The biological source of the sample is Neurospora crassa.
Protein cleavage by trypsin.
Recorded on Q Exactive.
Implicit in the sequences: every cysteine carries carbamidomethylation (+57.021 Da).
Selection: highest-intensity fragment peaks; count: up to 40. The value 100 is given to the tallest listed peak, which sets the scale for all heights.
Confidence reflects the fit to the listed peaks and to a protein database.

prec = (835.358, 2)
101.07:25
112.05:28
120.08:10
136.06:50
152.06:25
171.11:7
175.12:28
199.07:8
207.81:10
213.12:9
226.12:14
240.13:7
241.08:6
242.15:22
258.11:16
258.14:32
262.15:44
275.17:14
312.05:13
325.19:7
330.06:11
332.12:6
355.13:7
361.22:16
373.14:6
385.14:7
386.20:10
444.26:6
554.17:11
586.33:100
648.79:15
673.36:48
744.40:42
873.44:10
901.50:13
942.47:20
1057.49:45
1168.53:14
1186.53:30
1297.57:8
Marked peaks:
  175.12 y1
  262.15 y2
  361.22 y3
  586.33 y5
  673.36 y6
  744.40 y7
  873.44 y8
  258.14 b3
  386.20 b4
  942.47 y9-98
  1057.49 y10-98
  1186.53 y11-98
  240.13 b3-18
  171.11 GL internal
  226.12 PQ internal
  242.15 LQ internal
  258.11 QE internal
  325.19 PQV internal
  355.13 QED-18 internal
  373.14 QED internal
  101.07 immonium Q
Assignment: SGLQEDS[+79.9663]EASPQVSR [confident, 99%]
Modified residues: phosphorylation on S7
Theoretical neutral mass: 1668.6992 Da
Intensity explained: 67%
Protein match: Enhancer of mRNA-decapping protein 3 (NCU00427, Q7RXT2)
Protein's organism: Neurospora crassa
Observed mass: 1668.701 Da